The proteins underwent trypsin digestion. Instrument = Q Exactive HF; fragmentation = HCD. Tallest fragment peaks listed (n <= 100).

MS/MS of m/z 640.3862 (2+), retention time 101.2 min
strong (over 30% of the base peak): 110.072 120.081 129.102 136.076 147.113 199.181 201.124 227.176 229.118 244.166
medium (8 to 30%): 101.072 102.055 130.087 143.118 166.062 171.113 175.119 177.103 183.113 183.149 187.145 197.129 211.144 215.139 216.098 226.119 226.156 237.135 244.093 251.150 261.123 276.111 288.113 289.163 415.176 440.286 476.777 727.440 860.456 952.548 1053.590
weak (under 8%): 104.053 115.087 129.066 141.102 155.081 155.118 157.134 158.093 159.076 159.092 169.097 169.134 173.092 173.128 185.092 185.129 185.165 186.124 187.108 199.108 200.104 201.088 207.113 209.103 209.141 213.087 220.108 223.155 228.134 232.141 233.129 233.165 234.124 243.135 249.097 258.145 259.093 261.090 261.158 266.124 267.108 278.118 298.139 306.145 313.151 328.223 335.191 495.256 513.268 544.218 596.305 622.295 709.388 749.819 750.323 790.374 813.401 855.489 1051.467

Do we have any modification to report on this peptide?
No modifications to list.

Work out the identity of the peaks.
imm. Q 101.072
y1-H2O+ 129.102
y1-NH3+ 130.087
y1+ 147.113
a2+ 199.181
y2-H2O+ 226.156
b2+ 227.176
y2+ 244.166
int(PQS) 313.151
b3+ 328.223
y4+ 440.286
y9++ 476.777
int(PQSSL) 513.268
b7-H2O+ 709.388
y7+ 727.440
y8+ 855.489
y9+ 952.548
y10+ 1053.590

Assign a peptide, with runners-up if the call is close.
1) IITPQSSLPVPK, 0.99